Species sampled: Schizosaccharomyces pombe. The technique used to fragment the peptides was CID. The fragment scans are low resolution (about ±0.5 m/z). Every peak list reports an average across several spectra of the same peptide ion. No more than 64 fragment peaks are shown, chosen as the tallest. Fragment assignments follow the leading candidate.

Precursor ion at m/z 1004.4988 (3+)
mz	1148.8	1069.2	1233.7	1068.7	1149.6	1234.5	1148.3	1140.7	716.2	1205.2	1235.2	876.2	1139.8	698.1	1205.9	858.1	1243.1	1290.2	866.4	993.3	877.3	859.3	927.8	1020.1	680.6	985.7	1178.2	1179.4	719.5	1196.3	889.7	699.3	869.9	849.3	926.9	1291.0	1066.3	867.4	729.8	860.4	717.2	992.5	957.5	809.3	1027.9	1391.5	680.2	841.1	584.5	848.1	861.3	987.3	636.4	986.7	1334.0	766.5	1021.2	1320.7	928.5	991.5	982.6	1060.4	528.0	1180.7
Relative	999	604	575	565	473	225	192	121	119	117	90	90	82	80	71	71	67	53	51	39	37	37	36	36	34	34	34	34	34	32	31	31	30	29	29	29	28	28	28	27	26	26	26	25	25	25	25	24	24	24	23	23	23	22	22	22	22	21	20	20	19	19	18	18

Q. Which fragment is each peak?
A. 1148.8 -> y20(2+) | 1233.7 -> y22(2+) | 1068.7 -> y19(2+) | 716.2 -> b7 | 1205.2 -> y21(2+) | 876.2 -> b8 | 1139.8 -> y20-H2O(2+) or y20-NH3(2+) | 1290.2 -> y23(2+) | 866.4 -> y7 | 877.3 -> b8 isotope | 1020.1 -> y18(2+) | 719.5 -> y6 | 869.9 -> y15(2+) | 926.9 -> y16(2+) | 867.4 -> y7 isotope | 717.2 -> b7 isotope | 1320.7 -> b24(2+)

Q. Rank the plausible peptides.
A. TEDSLGIC[+57.0215]PGENPYADIISIFPLHQPK, probability 0.99

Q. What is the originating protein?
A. Uncharacterized protein C691.05c (pi030, O13621), residues 121 to 147.

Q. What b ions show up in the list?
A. b7, b8 and b24.